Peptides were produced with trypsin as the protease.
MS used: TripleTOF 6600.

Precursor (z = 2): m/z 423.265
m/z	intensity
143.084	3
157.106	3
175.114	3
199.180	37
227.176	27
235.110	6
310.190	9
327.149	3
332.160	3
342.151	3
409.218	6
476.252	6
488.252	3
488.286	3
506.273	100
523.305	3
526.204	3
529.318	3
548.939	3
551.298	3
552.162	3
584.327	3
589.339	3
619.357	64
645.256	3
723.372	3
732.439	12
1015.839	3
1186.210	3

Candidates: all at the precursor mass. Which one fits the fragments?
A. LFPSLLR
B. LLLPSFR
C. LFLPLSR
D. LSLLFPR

B - LLLPSFR. Matches among the b and y ions: 1 for A, 5 for B, 1 for C and 1 for D.

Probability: 98%
Assigned peaks:
506.273	y4
619.357	y5
199.180	a2
227.176	b2
732.439	y6
235.110	SF internal
409.218	y3
332.160	PSF internal